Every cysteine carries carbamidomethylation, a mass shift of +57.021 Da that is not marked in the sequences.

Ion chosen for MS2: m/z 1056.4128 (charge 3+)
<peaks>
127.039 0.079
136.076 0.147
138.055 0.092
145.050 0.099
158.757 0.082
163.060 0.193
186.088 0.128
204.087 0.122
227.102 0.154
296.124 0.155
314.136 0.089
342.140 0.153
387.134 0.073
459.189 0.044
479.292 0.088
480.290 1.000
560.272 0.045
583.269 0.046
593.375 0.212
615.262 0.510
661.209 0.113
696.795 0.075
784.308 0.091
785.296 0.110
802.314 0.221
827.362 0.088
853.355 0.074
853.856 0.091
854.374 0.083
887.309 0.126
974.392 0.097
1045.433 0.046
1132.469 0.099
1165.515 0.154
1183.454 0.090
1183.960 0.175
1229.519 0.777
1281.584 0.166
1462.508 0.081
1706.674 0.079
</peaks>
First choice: GQSSPNCAPECNCPESYPSAM[Oxidation]YCDELK, 90%
Chemical formula: C127H191N35O50S5
Mass error: +2.6 ppm
Share of listed intensity explained: 60%
Protein's organism: Homo sapiens
Neutral mass: 3166.217 Da
Order not shown by the fragments: G1-Q2, S3-A8, P9-C13, P14-S16, Y22-K27
Marked peaks: y(10) 1229.519, y(10)++ 615.262, b(8) 802.314, y(19)++ iso1 1183.960, internal PES-H2O 296.124, internal PE 227.102, y(10)-CH4SO 1165.515, b(4)-H2O 342.140, imm(Y) 136.076, b(2) 186.088, internal PECNC 661.209, b(8)-NH3 785.296, y(9) 1132.469, y(7) 974.392, y(14)++ iso1 853.856, b(8)-H2O 784.308, y(19)++ 1183.454, internal PES 314.136, y(6) 827.362, b(13) 1462.508, y(11)++ 696.795, y(14)++ 853.355, internal PEC 387.134, y(8) 1045.433

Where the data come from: Biological source: Homo sapiens. Which fragmentation method? HCD.